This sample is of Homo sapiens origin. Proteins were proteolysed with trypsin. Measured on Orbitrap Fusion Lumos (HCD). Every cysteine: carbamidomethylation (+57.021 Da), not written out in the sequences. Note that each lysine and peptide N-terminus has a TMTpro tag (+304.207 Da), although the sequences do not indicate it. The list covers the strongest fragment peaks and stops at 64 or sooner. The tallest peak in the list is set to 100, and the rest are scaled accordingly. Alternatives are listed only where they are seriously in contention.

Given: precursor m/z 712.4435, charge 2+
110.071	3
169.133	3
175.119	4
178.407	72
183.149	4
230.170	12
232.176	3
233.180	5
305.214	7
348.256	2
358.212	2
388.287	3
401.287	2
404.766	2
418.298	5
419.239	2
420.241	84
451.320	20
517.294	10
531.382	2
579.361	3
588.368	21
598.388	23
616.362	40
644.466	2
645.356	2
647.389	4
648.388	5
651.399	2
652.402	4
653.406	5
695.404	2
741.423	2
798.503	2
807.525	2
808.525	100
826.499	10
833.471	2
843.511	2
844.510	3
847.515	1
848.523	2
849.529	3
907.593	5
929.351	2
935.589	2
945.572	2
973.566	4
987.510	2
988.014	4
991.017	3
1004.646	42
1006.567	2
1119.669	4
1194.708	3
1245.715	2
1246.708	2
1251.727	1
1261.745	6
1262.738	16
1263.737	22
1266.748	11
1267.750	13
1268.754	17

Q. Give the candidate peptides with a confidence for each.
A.
  DPVPLFK	95%

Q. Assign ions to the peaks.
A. 305.214 is tag ion | 358.212 is int(PLF) | 404.766 is y_4++ | 420.241 is b_1+ | 451.320 is y_1+ | 517.294 is b_2+ | 588.368 is a_3+ | 598.388 is y_2+ | 616.362 is b_3+ | 695.404 is b_4-H2O+ | 798.503 is a_5+ | 808.525 is y_4+ | 826.499 is b_5+ | 907.593 is y_5+ | 945.572 is a_6+ | 973.566 is b_6+ | 1004.646 is y_6+

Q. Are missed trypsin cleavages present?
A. No, none.

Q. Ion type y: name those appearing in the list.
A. y1, y2, y4, y5 and y6.

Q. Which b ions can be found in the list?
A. b1, b2, b3, b5 and b6.